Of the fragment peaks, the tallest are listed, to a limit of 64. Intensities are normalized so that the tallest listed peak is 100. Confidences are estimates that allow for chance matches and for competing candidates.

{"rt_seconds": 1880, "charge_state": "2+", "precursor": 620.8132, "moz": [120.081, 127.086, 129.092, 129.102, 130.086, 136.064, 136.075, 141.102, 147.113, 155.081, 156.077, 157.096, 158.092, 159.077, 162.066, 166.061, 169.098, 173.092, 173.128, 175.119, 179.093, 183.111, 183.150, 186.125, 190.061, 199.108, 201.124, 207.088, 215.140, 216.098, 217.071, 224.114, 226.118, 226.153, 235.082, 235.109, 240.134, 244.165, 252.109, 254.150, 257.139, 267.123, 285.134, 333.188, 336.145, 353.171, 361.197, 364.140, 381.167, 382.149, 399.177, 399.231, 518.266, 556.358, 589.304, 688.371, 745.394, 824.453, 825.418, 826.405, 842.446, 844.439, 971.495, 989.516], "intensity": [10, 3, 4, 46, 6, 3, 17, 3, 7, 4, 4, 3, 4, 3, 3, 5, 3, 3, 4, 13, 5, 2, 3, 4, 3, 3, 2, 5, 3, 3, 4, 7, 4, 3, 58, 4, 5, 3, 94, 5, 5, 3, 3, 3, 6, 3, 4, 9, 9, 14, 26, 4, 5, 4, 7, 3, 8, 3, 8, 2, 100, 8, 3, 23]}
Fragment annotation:
842.446 y9
252.109 b2
235.082 b2-NH3
129.102 int GV-CO
399.177 b3
989.516 y10
382.149 b3-NH3
175.119 y1
120.081 Imm-F
381.167 b3-H2O
825.418 y9-NH3
745.394 y8
224.114 a2
589.304 y6
254.150 int PGV
518.266 y5
257.139 int HF-CO
155.081 int PG
158.092 y1-NH3
285.134 int HF
127.086 int PG-CO
159.077 int GT
688.371 y7
157.096 int GV
333.188 y3
Possible sequences:
1. NHFPGVAGQGTR, 0.99
PTMs: none; Elemental formula: C53H81N19O16; Intensity explained: 74%; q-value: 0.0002; Measured neutral mass: 1239.612 Da; Order not fixed by the main ion series: N1-H2, G8-Q9, G10-T11

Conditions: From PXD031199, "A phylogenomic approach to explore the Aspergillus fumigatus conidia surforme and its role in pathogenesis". Experimental condition: material: conidial surface peptides (trypsin shaving); medium: potato dextrose agar. The proteins underwent trypsin digestion. For these measurements the instrument was Q Exactive HF.